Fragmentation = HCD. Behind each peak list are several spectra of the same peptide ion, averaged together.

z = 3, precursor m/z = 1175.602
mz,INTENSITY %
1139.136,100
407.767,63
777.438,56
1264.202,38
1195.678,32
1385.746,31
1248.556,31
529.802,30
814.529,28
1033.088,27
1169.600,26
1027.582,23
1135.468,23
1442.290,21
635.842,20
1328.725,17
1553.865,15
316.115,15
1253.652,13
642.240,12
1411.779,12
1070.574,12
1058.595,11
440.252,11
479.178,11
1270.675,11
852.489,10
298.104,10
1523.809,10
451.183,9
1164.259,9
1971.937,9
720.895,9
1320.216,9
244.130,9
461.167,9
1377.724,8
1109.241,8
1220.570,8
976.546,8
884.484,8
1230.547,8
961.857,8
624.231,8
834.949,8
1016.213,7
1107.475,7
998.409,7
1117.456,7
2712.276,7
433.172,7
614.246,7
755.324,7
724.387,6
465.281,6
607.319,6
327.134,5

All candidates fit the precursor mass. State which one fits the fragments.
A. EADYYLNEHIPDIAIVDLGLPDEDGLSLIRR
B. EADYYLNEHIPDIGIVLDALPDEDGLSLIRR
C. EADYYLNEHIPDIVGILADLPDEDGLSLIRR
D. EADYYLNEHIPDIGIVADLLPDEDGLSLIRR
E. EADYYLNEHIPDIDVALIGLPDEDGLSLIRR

Candidate A. The b and y ions that match come to 29 for A, 23 for B, 23 for C, 23 for D and 27 for E.

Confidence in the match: 99%
Ions assigned: 1139.136 (y(21)^2+); 407.767 (y(7)^2+); 777.438 (y(14)^2+); 1264.202 (y(23)^2+); 1195.678 (y(22)^2+); 1385.746 (y(25)^2+); 1248.556 (b(10)); 529.802 (y(9)^2+); 814.529 (y(7)); 1033.088 (y(19)^2+); 1169.600 (precursor-18^3+); 1135.468 (b(9)); 1442.290 (y(26)^2+); 635.842 (y(11)^2+); 1328.725 (y(24)^2+); 1553.865 (y(14)); 316.115 (b(3)); 1253.652 (y(11)-17); 642.240 (b(5)); 1070.574 (y(28)^3+); 1058.595 (y(9)); 479.178 (b(4)); 1270.675 (y(11)); 298.104 (b(3)-18); 1523.809 (y(27)^2+); 451.183 (a(4)); 1971.937 (b(17)); 720.895 (y(13)^2+); 1320.216 (y(24)-17^2+); 461.167 (b(4)-18); 1220.570 (a(10)); 976.546 (y(18)^2+); 884.484 (y(16)^2+); 1230.547 (b(10)-18); 624.231 (b(5)-18); 834.949 (y(15)^2+); 1107.475 (a(9)); 998.409 (b(8)); 1117.456 (b(9)-18); 614.246 (a(5)); 755.324 (b(6)); 465.281 (y(8)^2+); 327.134 (internal YY)